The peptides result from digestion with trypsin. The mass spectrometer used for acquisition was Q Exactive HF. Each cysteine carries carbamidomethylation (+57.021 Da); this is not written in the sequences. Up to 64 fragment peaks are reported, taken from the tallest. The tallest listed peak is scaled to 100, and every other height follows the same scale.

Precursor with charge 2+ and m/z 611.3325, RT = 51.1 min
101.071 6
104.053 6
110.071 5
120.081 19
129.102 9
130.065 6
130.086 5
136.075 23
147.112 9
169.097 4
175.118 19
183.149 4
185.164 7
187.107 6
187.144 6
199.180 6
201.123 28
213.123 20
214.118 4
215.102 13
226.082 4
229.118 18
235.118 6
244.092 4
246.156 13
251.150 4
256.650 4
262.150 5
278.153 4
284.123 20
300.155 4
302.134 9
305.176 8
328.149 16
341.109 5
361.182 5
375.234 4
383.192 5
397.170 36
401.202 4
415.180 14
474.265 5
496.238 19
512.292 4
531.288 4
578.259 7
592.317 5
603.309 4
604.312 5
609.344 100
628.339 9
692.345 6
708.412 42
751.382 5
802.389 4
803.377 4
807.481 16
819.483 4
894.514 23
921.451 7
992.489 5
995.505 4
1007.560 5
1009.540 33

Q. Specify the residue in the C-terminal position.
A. Arginine, written R.

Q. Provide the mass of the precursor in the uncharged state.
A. 1220.650 Da [(m/z − 1.00728) × 2].

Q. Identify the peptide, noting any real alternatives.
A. (+42.01)-AVDSVVPHLSR [99%]

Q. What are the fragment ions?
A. 110.071 immonium H | 169.097 int SV-H2O | 175.118 y1 | 187.107 int SV | 201.123 int LS | 213.123 b2 | 215.102 int VD | 235.118 int PH | 251.150 int HL | 262.150 y2 | 284.123 int VDS-H2O | 300.155 a3 | 302.134 int VDS | 305.176 y5++ | 328.149 b3 | 375.234 y3 | 397.170 b4-H2O | 401.202 int VDSV | 415.180 b4 | 496.238 b5-H2O | 512.292 y4 | 592.317 y5-NH3 | 609.344 y5 | 708.412 y6 | 807.481 y7 | 894.514 y8 | 1009.540 y9

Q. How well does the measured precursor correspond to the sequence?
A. The error is -0.7 ppm relative to the theoretical m/z of 611.3329.